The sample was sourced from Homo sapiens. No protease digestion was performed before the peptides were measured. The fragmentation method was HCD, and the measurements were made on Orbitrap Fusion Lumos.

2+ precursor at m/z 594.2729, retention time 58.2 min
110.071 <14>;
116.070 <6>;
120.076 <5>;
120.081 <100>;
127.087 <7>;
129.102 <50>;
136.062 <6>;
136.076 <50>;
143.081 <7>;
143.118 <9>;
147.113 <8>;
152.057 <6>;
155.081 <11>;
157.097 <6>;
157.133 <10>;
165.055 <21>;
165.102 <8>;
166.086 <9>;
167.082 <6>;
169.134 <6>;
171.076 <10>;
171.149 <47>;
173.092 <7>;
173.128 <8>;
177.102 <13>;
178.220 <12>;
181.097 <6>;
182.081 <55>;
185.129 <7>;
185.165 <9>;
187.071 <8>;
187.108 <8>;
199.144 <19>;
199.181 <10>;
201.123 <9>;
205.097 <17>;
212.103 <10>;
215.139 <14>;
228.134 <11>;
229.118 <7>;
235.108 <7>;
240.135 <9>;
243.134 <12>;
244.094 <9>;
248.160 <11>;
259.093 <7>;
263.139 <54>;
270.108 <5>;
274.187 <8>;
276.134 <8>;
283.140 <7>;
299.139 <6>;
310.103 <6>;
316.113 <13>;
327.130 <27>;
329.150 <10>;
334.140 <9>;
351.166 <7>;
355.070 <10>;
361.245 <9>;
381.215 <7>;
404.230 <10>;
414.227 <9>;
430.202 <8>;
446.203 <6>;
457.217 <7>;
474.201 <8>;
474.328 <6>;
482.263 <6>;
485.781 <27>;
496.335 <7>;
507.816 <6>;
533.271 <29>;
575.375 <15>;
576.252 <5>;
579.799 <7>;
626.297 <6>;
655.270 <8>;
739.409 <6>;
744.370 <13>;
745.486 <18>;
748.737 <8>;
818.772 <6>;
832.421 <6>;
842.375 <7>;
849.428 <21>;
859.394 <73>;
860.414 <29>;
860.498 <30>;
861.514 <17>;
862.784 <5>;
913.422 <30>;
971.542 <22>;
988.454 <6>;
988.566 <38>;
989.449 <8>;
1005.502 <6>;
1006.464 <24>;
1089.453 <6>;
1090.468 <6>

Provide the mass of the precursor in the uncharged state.
Taking the proton mass 1.00728 off the m/z and then multiplying by 2 gives 1186.531 Da.

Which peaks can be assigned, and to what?
120.081	immonium F
136.076	immonium Y
182.081	y1
240.135	b2-NH3
327.130	internal-PND
329.150	y2
404.230	b3
430.202	b7++
474.201	internal-PNDF
533.271	b4
655.270	y5
744.370	b6
842.375	b7-NH3
859.394	b7
988.454	b8-H2O
989.449	b8-H2O iso1
1006.464	b8

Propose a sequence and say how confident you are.
- KQFEPNDFY, probability 99%
Likely interfering peptide: VVQDGITLITK, 2+, precursor 593.86. Ions: y1 147.113, b2 199.144, y2 248.160, y3 361.245, y4 474.328, y5 575.375, y7 745.486, y9 988.566